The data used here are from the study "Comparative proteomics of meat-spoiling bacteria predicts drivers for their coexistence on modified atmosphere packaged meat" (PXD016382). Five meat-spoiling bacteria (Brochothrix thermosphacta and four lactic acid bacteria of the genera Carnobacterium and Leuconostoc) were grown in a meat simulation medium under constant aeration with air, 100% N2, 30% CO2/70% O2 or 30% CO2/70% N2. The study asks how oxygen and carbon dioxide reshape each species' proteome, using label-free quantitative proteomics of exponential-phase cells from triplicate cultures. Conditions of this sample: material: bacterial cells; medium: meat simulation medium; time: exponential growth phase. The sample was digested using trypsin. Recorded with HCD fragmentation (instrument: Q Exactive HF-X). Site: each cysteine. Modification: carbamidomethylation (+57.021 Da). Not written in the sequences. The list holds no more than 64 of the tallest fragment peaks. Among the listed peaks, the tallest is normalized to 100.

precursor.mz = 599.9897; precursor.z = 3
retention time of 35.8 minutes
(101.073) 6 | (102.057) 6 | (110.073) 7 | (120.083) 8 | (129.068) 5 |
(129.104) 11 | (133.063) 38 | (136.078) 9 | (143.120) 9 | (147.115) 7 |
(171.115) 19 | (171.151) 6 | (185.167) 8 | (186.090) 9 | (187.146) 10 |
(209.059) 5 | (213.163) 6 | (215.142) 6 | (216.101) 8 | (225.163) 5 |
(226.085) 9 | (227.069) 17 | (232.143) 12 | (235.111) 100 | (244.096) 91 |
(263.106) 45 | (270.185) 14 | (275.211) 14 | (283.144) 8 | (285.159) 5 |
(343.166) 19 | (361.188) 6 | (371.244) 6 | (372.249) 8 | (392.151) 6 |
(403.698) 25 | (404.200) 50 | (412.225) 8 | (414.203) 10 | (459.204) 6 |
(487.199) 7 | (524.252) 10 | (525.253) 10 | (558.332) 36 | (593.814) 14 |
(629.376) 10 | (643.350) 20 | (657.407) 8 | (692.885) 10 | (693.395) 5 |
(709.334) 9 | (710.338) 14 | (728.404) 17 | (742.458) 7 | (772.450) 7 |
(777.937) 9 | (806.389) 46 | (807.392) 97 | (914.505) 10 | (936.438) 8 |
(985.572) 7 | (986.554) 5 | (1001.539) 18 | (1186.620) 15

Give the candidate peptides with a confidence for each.
DQVAVVGQSGDLAPADKK
How sure: very high
Runners-up: none in contention

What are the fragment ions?
101.073 [immonium Q], 129.104 [y1-H2O], 147.115 [y1], 216.101 [a2], 226.085 [b2-H2O], 227.069 [b2-NH3], 244.096 [b2], 270.185 [int. VAV], 275.211 [y2], 285.159 [int. VGQ], 343.166 [b3], 412.225 [int. PADK], 414.203 [b4], 558.332 [y5], 593.814 [y12^2], 629.376 [y6], 643.350 [y13^2], 692.885 [y14^2], 728.404 [y15^2], 742.458 [y7], 777.937 [y16^2], 914.505 [y9], 1001.539 [y10], 1186.620 [y12]
Likely also present: DFEPGQYEGR, charge 2, m/z 599.27; its peaks: 232.143 [y2], 263.106 [b2], 361.188 [y3], 392.151 [b3], 524.252 [y4], 709.334 [y6], 806.389 [y7]